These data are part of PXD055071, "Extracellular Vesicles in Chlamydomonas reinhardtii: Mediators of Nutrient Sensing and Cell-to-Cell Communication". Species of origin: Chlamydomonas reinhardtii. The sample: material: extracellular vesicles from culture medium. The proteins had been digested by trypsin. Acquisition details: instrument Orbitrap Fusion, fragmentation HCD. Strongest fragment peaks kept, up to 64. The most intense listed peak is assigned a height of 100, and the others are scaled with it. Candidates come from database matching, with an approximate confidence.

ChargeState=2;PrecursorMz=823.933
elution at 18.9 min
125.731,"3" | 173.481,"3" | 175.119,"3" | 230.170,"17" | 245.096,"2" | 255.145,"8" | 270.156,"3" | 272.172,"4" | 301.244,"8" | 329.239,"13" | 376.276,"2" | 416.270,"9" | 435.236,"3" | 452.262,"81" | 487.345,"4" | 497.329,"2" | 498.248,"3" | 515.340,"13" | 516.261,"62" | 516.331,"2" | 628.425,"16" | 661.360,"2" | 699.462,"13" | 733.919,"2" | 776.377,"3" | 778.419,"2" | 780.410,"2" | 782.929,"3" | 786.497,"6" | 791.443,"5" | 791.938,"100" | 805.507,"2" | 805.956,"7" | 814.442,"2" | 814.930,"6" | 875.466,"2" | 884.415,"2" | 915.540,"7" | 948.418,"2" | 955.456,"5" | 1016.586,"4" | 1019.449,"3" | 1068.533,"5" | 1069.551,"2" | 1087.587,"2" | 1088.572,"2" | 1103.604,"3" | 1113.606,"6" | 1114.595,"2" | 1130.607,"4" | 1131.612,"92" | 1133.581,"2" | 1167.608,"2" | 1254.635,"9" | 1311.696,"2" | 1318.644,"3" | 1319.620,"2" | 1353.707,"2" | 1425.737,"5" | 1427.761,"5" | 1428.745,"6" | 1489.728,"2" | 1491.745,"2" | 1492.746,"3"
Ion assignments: y_1+ at 175.119, y_2+ at 272.172, y_4+ at 516.261, y_8+ at 948.418, y_9+ at 1019.449, y_12+ at 1318.644, b_1+ at 329.239, b_2+ at 416.270, b_3+ at 515.340, b_4+ at 628.425, b_5+ at 699.462, b_6+ at 786.497, b_7+ at 915.540, b_8+ at 1016.586, b_9+ at 1131.612, y_2-NH3+ at 255.145, y_4-CH4SO+ at 452.262, y_4-H2O+ at 498.248, y_8-CH4SO+ at 884.415, y_9-CH4SO+ at 955.456, y_10-CH4SO+ at 1068.533, y_11-CH4SO+ at 1167.608, y_12-CH4SO+ at 1254.635, b_3-H2O+ at 497.329, b_9-H2O+ at 1113.606, b_11-CH4SO+ at 1311.696, a_1+ at 301.244, a_3+ at 487.345, precursor-CH4SO++ at 791.938, precursor-H2O++ at 814.930, int. PM(+15.99) at 245.096, tag ion at 230.170
Proposed peptides:
#1 (+229.16)-VSVLASETDPM(+15.99)PR | 99%
Explained intensity: 85% | Backbone bonds with an ion: 11 of 12 | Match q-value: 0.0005 | Protein match: YdbS-like PH domain-containing protein (CHLRE_01g025350v5, A0A2K3E6F2) | Species: Chlamydomonas reinhardtii | Residues the ladder does not order: P10-M11